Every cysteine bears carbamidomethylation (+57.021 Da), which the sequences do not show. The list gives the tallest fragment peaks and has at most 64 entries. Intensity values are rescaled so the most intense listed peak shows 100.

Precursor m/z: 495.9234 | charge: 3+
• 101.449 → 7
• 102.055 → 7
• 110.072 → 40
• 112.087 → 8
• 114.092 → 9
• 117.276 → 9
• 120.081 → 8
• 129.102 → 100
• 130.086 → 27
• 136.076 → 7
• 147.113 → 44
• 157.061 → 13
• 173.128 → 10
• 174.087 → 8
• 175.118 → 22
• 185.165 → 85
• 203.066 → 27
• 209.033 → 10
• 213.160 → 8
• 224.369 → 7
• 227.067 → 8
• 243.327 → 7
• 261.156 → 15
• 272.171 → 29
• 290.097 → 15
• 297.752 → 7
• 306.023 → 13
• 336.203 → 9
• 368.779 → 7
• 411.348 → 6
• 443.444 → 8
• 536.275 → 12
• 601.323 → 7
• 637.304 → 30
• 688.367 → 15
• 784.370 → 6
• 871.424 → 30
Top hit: LVSDSLSEHEKNK (prob. 0.90)
Mods: none; Intensity explained: 65%; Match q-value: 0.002; Organism: Homo sapiens; Measured neutral mass: 1484.748 Da
Annotated peaks:
  102.06 imm. E
  110.07 imm. H
  129.10 y_1-H2O
  130.09 y_1-NH3
  147.11 y_1
  185.17 a_2
  203.07 internal SD
  213.16 b_2
  261.16 y_2
  290.10 internal SDS
  536.28 y_9^2+
  637.30 y_11^2+
  871.42 y_7

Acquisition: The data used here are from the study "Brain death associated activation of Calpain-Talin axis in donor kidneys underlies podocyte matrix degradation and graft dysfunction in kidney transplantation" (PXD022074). The sample comes from Homo sapiens. Conditions of this sample: run type: fraction series; material: kidney cortex biopsy, pooled; fraction: gel slice 06. The proteins were cleaved with trypsin. What were the spectra measured on? Q Exactive HF.